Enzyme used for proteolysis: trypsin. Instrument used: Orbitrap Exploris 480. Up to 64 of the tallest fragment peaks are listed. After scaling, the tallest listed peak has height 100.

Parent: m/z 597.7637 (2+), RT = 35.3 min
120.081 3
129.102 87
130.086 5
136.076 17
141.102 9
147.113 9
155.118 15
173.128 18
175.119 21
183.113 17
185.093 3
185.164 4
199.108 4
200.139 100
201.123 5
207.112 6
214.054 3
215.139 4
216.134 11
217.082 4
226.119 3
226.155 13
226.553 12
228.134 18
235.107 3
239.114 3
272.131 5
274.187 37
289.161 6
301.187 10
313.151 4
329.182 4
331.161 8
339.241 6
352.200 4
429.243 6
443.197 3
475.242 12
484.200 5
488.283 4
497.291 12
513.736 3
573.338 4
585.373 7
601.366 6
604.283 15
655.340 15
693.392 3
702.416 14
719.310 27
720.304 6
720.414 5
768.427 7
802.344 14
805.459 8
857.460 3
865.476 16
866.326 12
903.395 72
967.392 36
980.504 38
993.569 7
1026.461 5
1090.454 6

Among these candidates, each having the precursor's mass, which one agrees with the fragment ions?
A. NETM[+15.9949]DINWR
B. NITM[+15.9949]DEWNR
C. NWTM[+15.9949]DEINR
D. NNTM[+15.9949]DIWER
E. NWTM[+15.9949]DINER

Which one? B, NITM[+15.9949]DEWNR.

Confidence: 0.99
Assigned peaks: a2 200.139; y7-CH4SO 903.395; y7 967.392; y5 719.310; y1 175.119; b2 228.134; y4 604.283; y6-CH4SO 802.344; y3 475.242; a3 301.187; y2 289.161; y7²⁺ 484.200; b3 329.182